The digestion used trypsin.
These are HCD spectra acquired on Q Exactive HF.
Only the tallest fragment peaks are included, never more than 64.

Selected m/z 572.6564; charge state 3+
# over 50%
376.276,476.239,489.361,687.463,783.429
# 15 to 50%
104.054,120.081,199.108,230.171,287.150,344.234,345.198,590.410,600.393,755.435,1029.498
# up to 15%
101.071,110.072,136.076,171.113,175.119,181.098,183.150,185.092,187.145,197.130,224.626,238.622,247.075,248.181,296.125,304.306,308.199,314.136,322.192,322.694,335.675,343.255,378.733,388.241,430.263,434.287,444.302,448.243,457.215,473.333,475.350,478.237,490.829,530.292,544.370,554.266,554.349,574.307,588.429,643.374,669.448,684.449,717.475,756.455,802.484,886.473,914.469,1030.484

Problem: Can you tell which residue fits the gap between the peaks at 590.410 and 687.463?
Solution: A difference of 97.053 is observed; it matches proline (P), residue mass 97.053.

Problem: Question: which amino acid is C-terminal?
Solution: Lysine, written K.

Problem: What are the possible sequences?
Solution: (+229.16)-DMPPLMDPTLK(+229.16), 99%

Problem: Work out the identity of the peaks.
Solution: 476.239: b2, 376.276: y1, 687.463: y4, 783.429: b5, 489.361: y2, 590.410: y3, 104.054: imm. M, 344.234: y4²⁺, 1029.498: b7, 230.171: tag ion, 345.198: b1, 755.435: a5, 199.108: int PT, 554.266: int PPLMD, 171.113: int PT-CO, 669.448: y4-H2O, 914.469: b6, 802.484: y5, 448.243: a2, 247.075: int MD, 181.098: int PT-H2O, 296.125: int DPT-H2O, 457.215: int PLMD, 314.136: int DPT, 308.199: int PPL, 886.473: a6

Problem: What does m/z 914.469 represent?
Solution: The peak at m/z 914.469 is the ion b6, which here means the first 6 residues (DMPPLM), charge 1+.

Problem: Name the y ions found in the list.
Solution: y1, y2, y3, y4 and y5.